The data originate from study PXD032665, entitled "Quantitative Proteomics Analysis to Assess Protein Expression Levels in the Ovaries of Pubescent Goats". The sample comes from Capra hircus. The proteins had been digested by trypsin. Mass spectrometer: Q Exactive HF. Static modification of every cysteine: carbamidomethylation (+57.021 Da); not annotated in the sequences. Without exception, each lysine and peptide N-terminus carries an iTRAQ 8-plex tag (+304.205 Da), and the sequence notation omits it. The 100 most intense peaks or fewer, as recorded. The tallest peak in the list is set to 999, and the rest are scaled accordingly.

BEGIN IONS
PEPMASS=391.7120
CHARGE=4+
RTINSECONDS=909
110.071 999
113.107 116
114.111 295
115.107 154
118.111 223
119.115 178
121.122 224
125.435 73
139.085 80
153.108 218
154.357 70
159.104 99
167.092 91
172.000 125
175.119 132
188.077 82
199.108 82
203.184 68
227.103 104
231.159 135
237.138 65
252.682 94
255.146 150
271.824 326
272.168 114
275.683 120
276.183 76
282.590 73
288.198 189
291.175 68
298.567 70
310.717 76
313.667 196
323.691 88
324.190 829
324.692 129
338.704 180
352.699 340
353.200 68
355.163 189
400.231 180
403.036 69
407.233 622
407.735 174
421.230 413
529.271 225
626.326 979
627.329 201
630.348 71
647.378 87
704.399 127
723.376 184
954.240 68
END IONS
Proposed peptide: RAN(+0.98)GHPPEQPR
How sure: 0.98
PTMs: deamidation on N3
Error: -2.0 ppm
Share of listed intensity explained: 67%
Stretches of unproven order: A2-N3
Fragment matches: 110.07 = immonium H | 113.11 = reporter | 114.11 = reporter | 115.11 = reporter | 118.11 = reporter | 119.12 = reporter | 121.12 = reporter | 175.12 = y_1 | 199.11 = int. PE-CO | 227.10 = int. PE | 231.16 = b_1^2 | 255.15 = y_2-NH3 | 272.17 = y_2 | 313.67 = y_5^2 | 324.19 = b_3^2 | 324.69 = b_3^2 isotope | 352.70 = b_4^2 | 353.20 = b_4^2 isotope | 400.23 = y_3 | 421.23 = b_5^2 | 529.27 = y_4 | 626.33 = y_5 | 627.33 = y_5 isotope | 630.35 = b_3-NH3 | 647.38 = b_3 | 704.40 = b_4 | 723.38 = y_6